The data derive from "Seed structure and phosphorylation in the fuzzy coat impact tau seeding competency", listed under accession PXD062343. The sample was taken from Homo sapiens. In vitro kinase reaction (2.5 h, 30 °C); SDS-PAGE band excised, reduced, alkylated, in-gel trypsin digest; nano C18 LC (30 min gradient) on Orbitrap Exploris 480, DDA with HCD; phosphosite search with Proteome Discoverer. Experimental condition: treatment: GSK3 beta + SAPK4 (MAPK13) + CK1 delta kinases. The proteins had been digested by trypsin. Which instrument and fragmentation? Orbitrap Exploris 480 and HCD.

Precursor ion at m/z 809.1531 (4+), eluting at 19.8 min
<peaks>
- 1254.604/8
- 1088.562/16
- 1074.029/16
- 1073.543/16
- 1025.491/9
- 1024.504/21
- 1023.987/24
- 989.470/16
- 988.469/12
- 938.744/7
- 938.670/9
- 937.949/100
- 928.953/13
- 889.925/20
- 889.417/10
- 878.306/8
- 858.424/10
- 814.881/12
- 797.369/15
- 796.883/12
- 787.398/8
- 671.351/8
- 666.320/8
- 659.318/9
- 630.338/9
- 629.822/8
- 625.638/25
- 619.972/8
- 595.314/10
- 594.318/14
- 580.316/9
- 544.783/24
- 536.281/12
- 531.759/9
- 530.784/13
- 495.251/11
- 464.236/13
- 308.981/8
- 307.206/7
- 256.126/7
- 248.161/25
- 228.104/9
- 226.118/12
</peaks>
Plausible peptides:
1. DKD[Carbamidomethyl]GSKVTTVVATPGQGPDRPQEVSYTDTK - 0.10
2. D[Carbamidomethyl]KDGSKVTTVVATPGQGPDRPQEVSYTDTK - 0.10
3. DKDGSK[Carbamidomethyl]VTTVVATPGQGPDRPQEVSYTDTK - 0.05
4. DK[Carbamidomethyl]DGSKVTTVVATPGQGPDRPQEVSYTDTK - 0.05
The site of the modification is ambiguous.
Identified fragments (first sequence): 248.161: y2; 464.236: y4; 796.883: y14^2+; 889.417: y16^2+; 937.949: y17^2+; 625.638: y17^3+; 988.469: y18^2+; 659.318: y18^3+; 1023.987: y19^2+; 787.398: b7; 495.251: b9^2+; 1088.562: b10; 544.783: b10^2+; 594.318: b11^2+; 928.953: y17-H2O^2+; 226.118: b2-H2O; 671.351: b13-H2O^2+; 1074.029: b21-NH3^2+; 889.925: y16^2+ isotope